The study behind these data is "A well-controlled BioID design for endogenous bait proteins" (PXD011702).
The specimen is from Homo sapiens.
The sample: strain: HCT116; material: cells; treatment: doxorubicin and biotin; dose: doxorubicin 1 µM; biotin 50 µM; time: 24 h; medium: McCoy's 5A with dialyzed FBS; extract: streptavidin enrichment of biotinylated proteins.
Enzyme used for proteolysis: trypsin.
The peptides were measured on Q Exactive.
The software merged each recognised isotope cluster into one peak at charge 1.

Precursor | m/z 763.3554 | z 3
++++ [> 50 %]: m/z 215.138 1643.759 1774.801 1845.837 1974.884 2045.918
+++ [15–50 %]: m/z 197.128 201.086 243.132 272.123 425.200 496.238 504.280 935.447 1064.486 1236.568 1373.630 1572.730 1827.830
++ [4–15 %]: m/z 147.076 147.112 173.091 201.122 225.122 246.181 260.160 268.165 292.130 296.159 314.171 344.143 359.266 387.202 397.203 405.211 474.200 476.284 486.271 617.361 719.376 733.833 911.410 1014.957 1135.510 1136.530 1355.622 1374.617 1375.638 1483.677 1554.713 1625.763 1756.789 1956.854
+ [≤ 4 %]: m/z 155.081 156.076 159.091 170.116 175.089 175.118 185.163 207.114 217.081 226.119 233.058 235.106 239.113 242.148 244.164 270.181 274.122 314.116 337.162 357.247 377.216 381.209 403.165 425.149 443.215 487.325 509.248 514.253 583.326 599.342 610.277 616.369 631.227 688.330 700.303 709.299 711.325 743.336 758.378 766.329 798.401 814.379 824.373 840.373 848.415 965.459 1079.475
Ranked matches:
1. ELAEAMAAQHTAESECEQLVK, secure
Modified residues: none
Chemical formula: C94H154N26O36S2
Theoretical neutral mass: 2287.0460 Da
Bond coverage: 18 of 20
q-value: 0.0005
Source protein: Nuclear mitotic apparatus protein 1 (NUMA1, Q14980)
Location: 788-808
Neutral mass: 2287.044 Da
Order not fixed by the main ion series: E1-L2, A8-Q9
Ion assignments: 147.112 [y1], 155.081 [internal TA-H2O], 173.091 [internal TA], 201.086 [internal AE], 215.138 [a2], 217.081 [internal ES], 225.122 [b2-H2O], 233.058 [internal EC], 239.113 [internal HT], 242.148 [internal QL], 243.132 [b2], 244.164 [y4++], 246.181 [y2], 272.123 [internal AEA], 274.122 [internal AMA], 296.159 [b3-H2O], 314.171 [b3], 337.162 [internal AQH], 359.266 [y3], 403.165 [internal AEAM], 425.200 [b4-H2O], 443.215 [b4], 474.200 [internal CEQL], 487.325 [y4], 496.238 [b5-H2O], 514.253 [b5], 599.342 [y5-NH3], 610.277 [y11-NH3++], 616.369 [y5], 719.376 [y6], 848.415 [y7], 935.447 [y8], 1014.957 [y19-NH3++], 1064.486 [y9], 1135.510 [y10], 1236.568 [y11], 1355.622 [y12-H2O], 1373.630 [y12], 1483.677 [y13-H2O], 1554.713 [y14-H2O], 1572.730 [y14], 1625.763 [y15-H2O], 1643.759 [y15], 1756.789 [y16-H2O], 1774.801 [y16], 1827.830 [y17-H2O], 1845.837 [y17], 1956.854 [y18-H2O], 1974.884 [y18], 2045.918 [y19]